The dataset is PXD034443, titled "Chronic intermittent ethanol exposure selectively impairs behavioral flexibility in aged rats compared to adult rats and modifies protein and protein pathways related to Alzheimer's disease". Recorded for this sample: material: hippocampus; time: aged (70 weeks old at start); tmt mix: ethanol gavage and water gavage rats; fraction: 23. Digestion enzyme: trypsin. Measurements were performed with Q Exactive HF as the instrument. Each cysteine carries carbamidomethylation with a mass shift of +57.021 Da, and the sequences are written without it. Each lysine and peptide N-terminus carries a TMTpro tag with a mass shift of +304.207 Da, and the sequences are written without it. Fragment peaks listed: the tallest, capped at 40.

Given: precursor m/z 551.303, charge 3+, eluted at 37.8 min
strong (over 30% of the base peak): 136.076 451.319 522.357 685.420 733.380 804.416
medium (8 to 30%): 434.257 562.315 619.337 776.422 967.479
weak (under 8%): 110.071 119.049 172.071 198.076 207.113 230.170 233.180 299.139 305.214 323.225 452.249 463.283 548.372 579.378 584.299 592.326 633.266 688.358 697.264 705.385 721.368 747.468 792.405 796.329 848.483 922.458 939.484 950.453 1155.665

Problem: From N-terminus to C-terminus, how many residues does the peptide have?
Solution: 9 amino acid residues.

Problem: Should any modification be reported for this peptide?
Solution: Nope.

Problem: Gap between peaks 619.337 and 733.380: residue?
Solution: The gap amounts to 114.043; the matching residue is asparagine (N) at residue mass 114.043.

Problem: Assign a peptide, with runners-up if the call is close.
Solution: EQGNAYYAK
Confidence: 99%

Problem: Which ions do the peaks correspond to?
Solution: imm. Y 136.076, b5 804.416, y2 522.357, b4 733.380, y1 451.319, y3 685.420, b3 619.337, b1 434.257, b2 562.315, a5 776.422, b6 967.479, tag ion 305.214, a4 705.385, y4 848.483, a6 939.484, int(GN) 172.071, b6-NH3 950.453

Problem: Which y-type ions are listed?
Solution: y1, y2, y3 and y4.

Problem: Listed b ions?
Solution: b1, b2, b3, b4, b5 and b6.